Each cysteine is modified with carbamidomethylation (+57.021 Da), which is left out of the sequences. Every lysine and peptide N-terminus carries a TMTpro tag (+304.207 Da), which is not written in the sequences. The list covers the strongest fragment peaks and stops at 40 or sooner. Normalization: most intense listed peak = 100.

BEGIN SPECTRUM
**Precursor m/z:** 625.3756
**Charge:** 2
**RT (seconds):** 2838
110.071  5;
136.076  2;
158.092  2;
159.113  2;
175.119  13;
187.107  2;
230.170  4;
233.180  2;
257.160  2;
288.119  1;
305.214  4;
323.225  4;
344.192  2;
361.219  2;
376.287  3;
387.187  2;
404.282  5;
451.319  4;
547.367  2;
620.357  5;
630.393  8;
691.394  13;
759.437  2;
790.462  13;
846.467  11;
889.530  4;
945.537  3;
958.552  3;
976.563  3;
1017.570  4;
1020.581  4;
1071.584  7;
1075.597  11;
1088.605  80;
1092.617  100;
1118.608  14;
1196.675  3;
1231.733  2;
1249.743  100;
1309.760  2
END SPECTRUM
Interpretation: VSEAVVSVR (99%)
Theoretical neutral mass: 1248.7362 Da
Mass error: +0.3 ppm
Backbone bonds with an ion: 8 of 8
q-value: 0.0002
From protein: ATP-binding cassette subfamily C member 4 (Abcc4, F1M3J4)
Protein positions: 376-384
Precursor neutral mass: 1248.737 Da
Residues whose order the peaks leave open: none
Ion assignments: 175.12 is y1 +R, 361.22 is y3 +SV, 630.39 is y6 +AVV, 759.44 is y7 +E, 846.47 is y8 +S, 404.28 is b1 +V, 620.36 is b3 +SE, 691.39 is b4 +A, 790.46 is b5 +V, 889.53 is b6 +V, 976.56 is b7 +S, 158.09 is y1-NH3, 257.16 is y2-NH3, 344.19 is y3-NH3, 958.55 is b7-H2O, 376.29 is a1, 1249.74 is precursor, 305.21 is whole tag

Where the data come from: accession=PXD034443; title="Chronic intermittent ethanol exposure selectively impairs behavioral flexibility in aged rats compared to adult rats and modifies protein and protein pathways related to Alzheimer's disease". Origin (species): Rattus norvegicus. Recorded for this sample: material: hippocampus; time: aged (70 weeks old at start); tmt mix: ethanol gavage and water gavage rats; fraction: 23. Protease for the digest: trypsin. The peptides were measured on Q Exactive HF.